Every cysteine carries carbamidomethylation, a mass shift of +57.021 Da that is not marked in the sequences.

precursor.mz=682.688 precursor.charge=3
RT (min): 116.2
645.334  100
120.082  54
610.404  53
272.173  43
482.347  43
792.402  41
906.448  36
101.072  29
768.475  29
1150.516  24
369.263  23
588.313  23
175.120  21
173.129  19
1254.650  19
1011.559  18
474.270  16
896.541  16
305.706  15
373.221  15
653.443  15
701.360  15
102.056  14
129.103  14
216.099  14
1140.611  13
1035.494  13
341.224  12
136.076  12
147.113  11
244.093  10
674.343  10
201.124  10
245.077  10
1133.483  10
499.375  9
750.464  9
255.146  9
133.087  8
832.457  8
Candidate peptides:
1) RVLLQASQDENFGNTTPR | 99%
Formula: C86H140N28O30; Share of listed intensity explained: 87%; Protein: Nuclear pore complex protein Nup107 (NUP107, P57740); Protein positions: 31-48
What each peak is:
101.072,Q immonium
102.056,E immonium
120.082,F immonium
175.120,y1
216.099,internal SQ
244.093,internal QD
245.077,internal DE
255.146,y2-NH3
272.173,y2
305.706,b5++
341.224,b6++
369.263,b3
373.221,y3
474.270,y4
482.347,b4
588.313,y5
610.404,b5
645.334,y6
701.360,b12++
750.464,b7-H2O
768.475,b7
792.402,y7
896.541,b8
906.448,y8
1011.559,b9
1035.494,y9
1133.483,y10-NH3
1140.611,b10
1150.516,y10
1254.650,b11

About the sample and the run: This one is from Homo sapiens. The sample: material: cell line; strain: TYKNU. Protease used: trypsin. Fragmented by HCD.